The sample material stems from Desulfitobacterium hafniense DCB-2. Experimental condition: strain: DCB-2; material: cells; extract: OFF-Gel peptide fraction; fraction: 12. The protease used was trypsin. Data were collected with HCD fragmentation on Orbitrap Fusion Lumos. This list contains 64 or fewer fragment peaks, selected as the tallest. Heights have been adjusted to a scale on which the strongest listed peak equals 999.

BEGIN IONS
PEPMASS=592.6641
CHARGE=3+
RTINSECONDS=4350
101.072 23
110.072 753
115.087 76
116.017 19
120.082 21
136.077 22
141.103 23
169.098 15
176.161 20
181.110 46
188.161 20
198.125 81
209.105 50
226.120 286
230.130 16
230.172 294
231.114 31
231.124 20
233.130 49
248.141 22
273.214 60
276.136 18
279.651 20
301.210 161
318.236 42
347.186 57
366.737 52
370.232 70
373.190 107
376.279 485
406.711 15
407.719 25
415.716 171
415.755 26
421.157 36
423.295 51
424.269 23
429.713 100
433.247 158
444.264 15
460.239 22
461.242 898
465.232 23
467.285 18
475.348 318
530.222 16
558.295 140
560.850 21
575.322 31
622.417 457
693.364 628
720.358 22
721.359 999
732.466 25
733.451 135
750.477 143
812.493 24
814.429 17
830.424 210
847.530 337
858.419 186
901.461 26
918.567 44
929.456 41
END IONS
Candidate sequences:
1) (tmt)-AC(cam)PYHAPQFVK(tmt), near certain, 99%
Modified residues: a TMT 6/10/11-plex tag on the N-terminus, carbamidomethylation on C2 and a TMT 6/10/11-plex tag on K11
Elemental formula: C77[13C]8H128N18[15N]2O19S
Theoretical neutral mass: 1774.9594 Da
Explained intensity: 89%
Bond coverage: 10 of 10
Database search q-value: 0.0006
Source protein: 4Fe-4S ferredoxin iron-sulfur binding domain protein (Dhaf_3360, B8G2M8)
Residues: 143-153
Observed mass: 1774.970 Da
Order not fixed by the main ion series: none
Peak identities:
- 101.072: imm. Q
- 110.072: imm. H
- 120.082: imm. F
- 136.077: imm. Y
- 141.103: int AP-CO
- 169.098: int AP
- 181.110: int HA-CO
- 198.125: int PQ-CO
- 209.105: int HA
- 226.120: int PQ
- 230.172: tag ion
- 248.141: int QF-CO
- 273.214: a(1)
- 276.136: int QF
- 301.210: b(1)
- 373.190: int PQF
- 376.279: y(1)
- 415.755: y(5)-NH3++
- 421.157: int C(cam)PY
- 424.269: y(5)++
- 429.713: b(5)++
- 433.247: a(2)
- 461.242: b(2)
- 465.232: b(6)++
- 475.348: y(2)
- 558.295: b(3)
- 622.417: y(3)
- 693.364: a(4)
- 721.359: b(4)
- 732.466: y(4)-H2O
- 733.451: y(4)-NH3
- 750.477: y(4)
- 830.424: a(5)
- 847.530: y(5)
- 858.419: b(5)
- 901.461: a(6)
- 918.567: y(6)
- 929.456: b(6)